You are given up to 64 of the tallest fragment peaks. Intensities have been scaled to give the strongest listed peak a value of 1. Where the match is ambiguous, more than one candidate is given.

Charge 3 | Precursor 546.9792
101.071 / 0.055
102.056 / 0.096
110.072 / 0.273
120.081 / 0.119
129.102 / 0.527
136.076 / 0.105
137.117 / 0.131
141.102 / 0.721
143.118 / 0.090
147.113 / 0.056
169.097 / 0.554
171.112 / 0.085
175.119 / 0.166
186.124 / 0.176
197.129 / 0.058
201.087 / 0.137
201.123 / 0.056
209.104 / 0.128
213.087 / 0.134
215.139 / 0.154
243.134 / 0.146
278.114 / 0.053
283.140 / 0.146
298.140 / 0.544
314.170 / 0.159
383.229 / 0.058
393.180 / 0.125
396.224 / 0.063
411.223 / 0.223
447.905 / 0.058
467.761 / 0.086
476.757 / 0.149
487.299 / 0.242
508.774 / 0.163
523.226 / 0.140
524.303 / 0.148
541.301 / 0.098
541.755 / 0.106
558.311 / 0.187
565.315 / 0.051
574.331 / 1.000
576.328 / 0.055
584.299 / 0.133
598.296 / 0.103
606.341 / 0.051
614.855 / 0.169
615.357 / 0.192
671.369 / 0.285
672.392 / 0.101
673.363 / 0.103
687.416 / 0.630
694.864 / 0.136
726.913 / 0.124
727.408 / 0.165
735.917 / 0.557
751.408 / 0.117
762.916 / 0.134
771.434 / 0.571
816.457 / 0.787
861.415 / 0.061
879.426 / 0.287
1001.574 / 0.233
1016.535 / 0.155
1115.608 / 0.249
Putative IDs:
#1 PAEILNGKEISAQIR - secure
Mods: none; Formula: C71H123N21O23; Error: +3.5 ppm; Share of listed intensity explained: 68%; Bond coverage: 11 of 14; Precursor neutral mass: 1637.916 Da; Order not shown by the fragments: G7-K8, A12-I14
Peak assignments: y1+ at 175.119, y4+ at 487.299, y5+ at 574.331, y6+ at 687.416, y7+ at 816.457, y9+ at 1001.574, y10+ at 1115.608, y10++ at 558.311, y11++ at 614.855, y13++ at 735.917, y14++ at 771.434, b2+ at 169.097, b3+ at 298.140, b4+ at 411.223, b5+ at 524.303, b9++ at 476.757, y11-NH3++ at 606.341, y13-H2O++ at 726.913, y13-NH3++ at 727.408, y14-NH3++ at 762.916, a2+ at 141.102, a4+ at 383.229, prec-NH3+++ at 541.301, internal GK at 186.124, internal AE at 201.087, internal IS at 201.123, internal EI-CO at 215.139, internal EI at 243.134, internal AEI at 314.170, imm Q at 101.071, imm E at 102.056, y11++ isotope at 615.357

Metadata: Sample source (organism): Homo sapiens. Sample conditions: extract: whole proteome; method: triplex SILAC (light/medium/heavy), basic reversed-phase fractionation, Q Exactive; silac mix: light DMSO, medium lenalidomide 1 uM, heavy lenalidomide 10 uM; fraction: 10. The fragments were produced by HCD.